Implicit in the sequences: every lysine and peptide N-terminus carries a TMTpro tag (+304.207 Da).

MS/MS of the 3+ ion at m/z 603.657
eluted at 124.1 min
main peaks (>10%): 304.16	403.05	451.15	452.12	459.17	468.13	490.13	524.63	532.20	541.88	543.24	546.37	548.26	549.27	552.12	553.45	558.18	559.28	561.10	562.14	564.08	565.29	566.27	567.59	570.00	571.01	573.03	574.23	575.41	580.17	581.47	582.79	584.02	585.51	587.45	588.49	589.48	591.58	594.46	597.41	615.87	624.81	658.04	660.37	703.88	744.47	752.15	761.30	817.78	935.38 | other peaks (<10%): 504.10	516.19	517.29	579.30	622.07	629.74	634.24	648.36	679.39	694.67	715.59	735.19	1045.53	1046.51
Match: DVEETGITVASVER - near certain
Chemical formula: C70[13C]7H130N18[15N]2O29
Theoretical neutral mass: 1807.9488 Da
Bonds covered: 9 of 13
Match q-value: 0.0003
Protein match: Zinc finger CCCH domain-containing protein 15 (Zc3h15, Q3TIV5)
Location: 341-354
Taxon: Mus musculus
Neutral mass: 1807.949 Da
Order not shown by the fragments: D1-E3, E4-G6
Peak assignments:
* 660.37 = y6 or b10²⁺
* 615.87 = b9-H2O²⁺
* 575.41 = b8²⁺
* 561.10 = y5
* 490.13 = y4
* 566.27 = b8-H2O²⁺
* 744.47 = b12-H2O²⁺
* 703.88 = b11²⁺
* 524.63 = b7²⁺
* 581.47 = y11²⁺
* 761.30 = y7
* 624.81 = b9²⁺
* 562.14 = y5 iso1
* 403.05 = y3
* 817.78 = b13²⁺
* 935.38 = b6
* 543.24 = y5-H2O
* 304.16 = y2
* 648.36 = b3

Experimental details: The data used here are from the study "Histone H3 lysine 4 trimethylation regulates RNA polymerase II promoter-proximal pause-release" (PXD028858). In terms of species, the sample is from Mus musculus. Recorded for this sample: strain: E14 embryonic stem cells, DPY30-mAID; material: cells; extract: immunoprecipitate; mixed conditions: vehicle (DMSO) 0 h and auxin 8 h; anti-RNA polymerase II and IgG control pull-downs. Protease used: trypsin. Mass spectrometer Orbitrap Fusion Lumos, fragmentation CID. Fragment tolerance: 0.5 m/z.